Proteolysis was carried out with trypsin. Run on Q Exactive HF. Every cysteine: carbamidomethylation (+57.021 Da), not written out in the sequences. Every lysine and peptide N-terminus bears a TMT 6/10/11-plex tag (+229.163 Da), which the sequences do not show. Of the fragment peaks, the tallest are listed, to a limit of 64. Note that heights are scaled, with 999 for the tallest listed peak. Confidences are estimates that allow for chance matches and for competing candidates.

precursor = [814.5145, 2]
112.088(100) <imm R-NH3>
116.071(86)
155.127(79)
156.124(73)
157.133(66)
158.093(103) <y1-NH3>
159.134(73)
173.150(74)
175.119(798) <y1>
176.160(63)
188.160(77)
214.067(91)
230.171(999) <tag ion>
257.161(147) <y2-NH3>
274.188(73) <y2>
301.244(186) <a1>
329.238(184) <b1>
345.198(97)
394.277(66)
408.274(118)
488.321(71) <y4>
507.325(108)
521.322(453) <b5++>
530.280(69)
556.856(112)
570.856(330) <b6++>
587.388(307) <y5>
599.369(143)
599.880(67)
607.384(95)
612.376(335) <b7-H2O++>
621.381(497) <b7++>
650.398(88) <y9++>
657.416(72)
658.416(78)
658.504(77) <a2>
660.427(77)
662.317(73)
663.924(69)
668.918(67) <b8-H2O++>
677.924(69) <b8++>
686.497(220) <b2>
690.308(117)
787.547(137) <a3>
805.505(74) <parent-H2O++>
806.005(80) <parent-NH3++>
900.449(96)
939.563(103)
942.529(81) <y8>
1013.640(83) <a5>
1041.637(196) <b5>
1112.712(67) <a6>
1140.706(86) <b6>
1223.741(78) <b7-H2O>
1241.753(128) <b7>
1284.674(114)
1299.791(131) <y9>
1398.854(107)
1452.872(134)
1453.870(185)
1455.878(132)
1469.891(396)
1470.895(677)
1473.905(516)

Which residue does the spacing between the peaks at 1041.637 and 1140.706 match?
Delta = 99.069; match: valine (V) (residue mass 99.068).

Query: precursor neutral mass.
Mass (neutral) 1627.014 Da, computed as (m/z − 1.00728) × 2.

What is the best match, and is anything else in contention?
VKEPEVTIVR - very strong, 99%

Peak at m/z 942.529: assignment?
Ion: y8. m/z: 942.529. Corresponds to the last 8 residues (EPEVTIVR), charge 1+.

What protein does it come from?
Obscurin (Obscn, A2AAJ9), residues 5099 to 5108.